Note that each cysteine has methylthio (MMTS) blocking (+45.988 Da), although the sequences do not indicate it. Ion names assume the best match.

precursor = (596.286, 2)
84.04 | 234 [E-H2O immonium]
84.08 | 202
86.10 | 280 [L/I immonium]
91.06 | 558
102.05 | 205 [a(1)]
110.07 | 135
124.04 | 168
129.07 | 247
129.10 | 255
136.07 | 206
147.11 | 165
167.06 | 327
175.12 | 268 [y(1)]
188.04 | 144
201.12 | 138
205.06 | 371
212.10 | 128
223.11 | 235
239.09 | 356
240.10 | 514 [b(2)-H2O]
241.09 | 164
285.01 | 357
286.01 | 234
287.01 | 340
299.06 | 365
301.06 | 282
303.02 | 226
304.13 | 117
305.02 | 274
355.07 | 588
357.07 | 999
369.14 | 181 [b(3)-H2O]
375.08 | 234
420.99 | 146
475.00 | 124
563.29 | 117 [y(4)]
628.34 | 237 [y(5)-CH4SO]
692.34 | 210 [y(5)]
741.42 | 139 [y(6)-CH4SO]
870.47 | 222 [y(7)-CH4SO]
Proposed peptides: {"EQELEM[Oxidation]LQR": "90%"}
Modified residues: oxidation on M6
Elemental formula: C48H82N14O19S
Matched intensity: 24%
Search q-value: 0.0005
From protein: Splicing factor Cactin (CACTIN, Q8WUQ7)
Taxon: Homo sapiens
Observed mass: 1190.557 Da

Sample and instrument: The origin of the sample is Homo sapiens. Experimental condition: strain: HEK293T; material: cells (anti-FLAG immunoprecipitate); treatment: empty vector control; time: 48 h after transfection; extract: glycine eluate, trypsin digest. Enzymatic digestion was performed using trypsin. Which instrument and fragmentation? Q Exactive and HCD.